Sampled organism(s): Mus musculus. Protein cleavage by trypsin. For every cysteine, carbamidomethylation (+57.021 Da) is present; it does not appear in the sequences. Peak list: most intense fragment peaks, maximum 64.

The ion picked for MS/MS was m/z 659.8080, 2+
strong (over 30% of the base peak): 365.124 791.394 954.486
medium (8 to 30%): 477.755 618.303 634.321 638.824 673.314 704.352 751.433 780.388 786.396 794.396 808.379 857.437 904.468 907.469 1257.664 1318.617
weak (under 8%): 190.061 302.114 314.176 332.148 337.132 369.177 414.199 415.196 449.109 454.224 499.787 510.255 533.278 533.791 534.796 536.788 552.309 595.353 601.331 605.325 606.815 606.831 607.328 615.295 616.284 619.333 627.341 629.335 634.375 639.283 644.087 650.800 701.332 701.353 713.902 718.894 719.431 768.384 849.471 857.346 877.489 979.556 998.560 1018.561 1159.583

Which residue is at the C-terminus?
K = lysine.

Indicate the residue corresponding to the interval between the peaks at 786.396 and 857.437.
Here the gap is 71.041, a match for alanine (A) with its residue mass of 71.037.

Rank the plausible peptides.
CGFPALYSEFK (prob. 0.99)

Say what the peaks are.
ion	m/z
y8	954.486
b3	365.124
y6	786.396
y8(2+)	477.755
y7	857.437
y5	673.314
y4	510.255
prec-18(2+)	650.800
a3	337.132
y6-18	768.384
a2	190.061

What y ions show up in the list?
y4, y5, y6, y7 and y8.

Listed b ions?
b3.

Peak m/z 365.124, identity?
At m/z 365.124 the ion is b3, which denotes the first 3 residues (CGF), charge 1+.